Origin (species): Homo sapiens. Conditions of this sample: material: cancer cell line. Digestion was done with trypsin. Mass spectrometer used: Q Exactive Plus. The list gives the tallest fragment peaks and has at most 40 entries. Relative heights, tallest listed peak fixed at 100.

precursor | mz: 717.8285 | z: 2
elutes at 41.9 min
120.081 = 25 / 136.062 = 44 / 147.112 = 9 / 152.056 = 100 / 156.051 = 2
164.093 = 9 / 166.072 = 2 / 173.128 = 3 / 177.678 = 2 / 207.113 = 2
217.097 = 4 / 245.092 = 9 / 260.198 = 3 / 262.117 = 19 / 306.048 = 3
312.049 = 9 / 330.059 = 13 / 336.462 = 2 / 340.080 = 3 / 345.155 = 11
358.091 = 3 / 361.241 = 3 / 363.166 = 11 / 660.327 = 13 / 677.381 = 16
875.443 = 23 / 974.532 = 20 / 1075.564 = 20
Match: FNTVS(+79.97)ESGTATLK (95%)
Error: -1.0 ppm
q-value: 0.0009
Species: Homo sapiens
Measured neutral mass: 1433.642 Da
Residues the ladder does not order: F1-N2, V4-E6, S7-A10
Matched peaks: imm(F) 120.081, y1+ 147.112, b2-NH3+ 245.092, y2+ 260.198, b2+ 262.117, b3-H2O+ 345.155, y3+ 361.241, b3+ 363.166, y7+ 677.381, y9-H3PO4+ 875.443, y11-H3PO4+ 1075.564